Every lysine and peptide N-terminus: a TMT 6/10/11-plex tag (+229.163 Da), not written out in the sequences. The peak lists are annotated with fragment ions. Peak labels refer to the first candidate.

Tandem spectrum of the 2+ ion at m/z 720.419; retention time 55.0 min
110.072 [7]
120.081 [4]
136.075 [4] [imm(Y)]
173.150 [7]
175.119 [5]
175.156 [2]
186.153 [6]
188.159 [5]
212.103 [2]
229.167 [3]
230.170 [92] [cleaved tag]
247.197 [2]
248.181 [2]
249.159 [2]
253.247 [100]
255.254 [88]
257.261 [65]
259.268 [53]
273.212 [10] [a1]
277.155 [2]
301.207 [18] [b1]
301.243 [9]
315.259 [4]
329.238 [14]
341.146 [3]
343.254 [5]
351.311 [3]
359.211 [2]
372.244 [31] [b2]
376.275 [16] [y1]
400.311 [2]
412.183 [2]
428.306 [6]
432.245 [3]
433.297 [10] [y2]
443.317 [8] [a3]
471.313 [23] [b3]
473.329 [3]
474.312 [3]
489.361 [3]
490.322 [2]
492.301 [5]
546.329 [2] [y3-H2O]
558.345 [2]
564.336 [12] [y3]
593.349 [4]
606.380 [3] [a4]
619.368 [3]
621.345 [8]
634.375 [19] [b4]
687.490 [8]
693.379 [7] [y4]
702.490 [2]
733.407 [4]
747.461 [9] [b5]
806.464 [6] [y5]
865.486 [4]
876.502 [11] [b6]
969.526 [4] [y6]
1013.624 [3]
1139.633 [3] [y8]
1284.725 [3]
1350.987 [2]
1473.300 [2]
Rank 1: AAVYLEMGK (0.99)
Mods: only the fixed ones
Calculated mass: 1438.8260 Da
Backbone bonds with an ion: 8 of 8
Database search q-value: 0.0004
Protein: Hsp70-Hsp90 organizing protein 2 (KIW84_025240, A0A9D4YIN8)
Species: Pisum sativum
Precursor neutral mass: 1438.823 Da
Order not fixed by the main ion series: none

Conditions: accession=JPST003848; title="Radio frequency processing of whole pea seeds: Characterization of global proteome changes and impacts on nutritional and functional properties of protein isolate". Source organism: Lathyrus oleraceus subsp. oleraceus. Peptides were generated by digestion with trypsin. Data acquired on Q Exactive.